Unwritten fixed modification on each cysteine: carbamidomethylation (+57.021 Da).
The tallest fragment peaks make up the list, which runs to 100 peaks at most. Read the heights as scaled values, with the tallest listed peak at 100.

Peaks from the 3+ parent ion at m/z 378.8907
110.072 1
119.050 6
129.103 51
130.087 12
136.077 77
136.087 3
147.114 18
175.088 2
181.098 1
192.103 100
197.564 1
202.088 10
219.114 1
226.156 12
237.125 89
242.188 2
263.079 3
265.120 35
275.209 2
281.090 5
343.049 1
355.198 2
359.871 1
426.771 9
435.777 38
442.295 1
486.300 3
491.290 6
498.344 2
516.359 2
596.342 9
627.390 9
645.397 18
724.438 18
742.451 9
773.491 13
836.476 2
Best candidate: YTPKEQLKK
Estimated probability: 0.99
Modifications: none; Monoisotopic mass: 1133.6445 Da; Precursor error: +5.1 ppm; Intensity explained: 73%; Backbone bonds with an ion: 7 of 8; Residues the ladder does not order: Q6-L7
Assigned peaks:
129.103,y1-H2O+
130.087,y1-NH3+
136.077,immonium Y
147.114,y1+
226.156,internal PK
237.125,a2+
242.188,internal LK
265.120,b2+
275.209,y2+
355.198,internal PKE
426.771,y7-H2O++
435.777,y7++
486.300,y8++
498.344,y4-H2O+
516.359,y4+
596.342,internal PKEQL
627.390,y5-H2O+
645.397,y5+
724.438,internal PKEQLK
773.491,y6+

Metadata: In terms of species, the sample is from Homo sapiens. For digestion, trypsin was used. Fragmentation was done with HCD.